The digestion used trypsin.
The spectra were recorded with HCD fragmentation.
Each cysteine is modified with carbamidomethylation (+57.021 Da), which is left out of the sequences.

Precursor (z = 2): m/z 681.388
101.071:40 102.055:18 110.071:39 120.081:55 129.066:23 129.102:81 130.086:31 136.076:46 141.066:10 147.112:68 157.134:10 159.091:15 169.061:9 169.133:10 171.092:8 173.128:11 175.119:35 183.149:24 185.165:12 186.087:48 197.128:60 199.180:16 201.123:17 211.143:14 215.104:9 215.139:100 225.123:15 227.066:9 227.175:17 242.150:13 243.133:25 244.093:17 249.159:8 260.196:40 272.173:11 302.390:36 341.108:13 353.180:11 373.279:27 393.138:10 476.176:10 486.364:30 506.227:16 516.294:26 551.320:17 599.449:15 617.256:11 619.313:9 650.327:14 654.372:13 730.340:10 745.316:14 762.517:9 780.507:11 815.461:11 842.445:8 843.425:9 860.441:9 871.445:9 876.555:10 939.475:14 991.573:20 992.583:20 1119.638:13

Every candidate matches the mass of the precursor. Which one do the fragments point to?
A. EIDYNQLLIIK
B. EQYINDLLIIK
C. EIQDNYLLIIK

C, sequence EIQDNYLLIIK. b and y ions matched in the spectrum: 7 for A, 5 for B and 10 for C.

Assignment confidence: high, 99%
Fragment annotation: {"147.112": "y1", "260.196": "y2", "373.279": "y3", "486.364": "y4", "599.449": "y5", "762.517": "y6", "876.555": "y7", "991.573": "y8", "1119.638": "y9", "243.133": "b2", "129.102": "y1-H2O", "130.086": "y1-NH3", "551.320": "y9-H2O^2", "225.123": "b2-H2O", "353.180": "b3-H2O", "745.316": "b6-H2O", "102.055": "a1", "215.139": "a2", "393.138": "internal DNY", "506.227": "internal DNYL", "101.071": "imm(Q)", "136.076": "imm(Y)", "992.583": "y8 M+1"}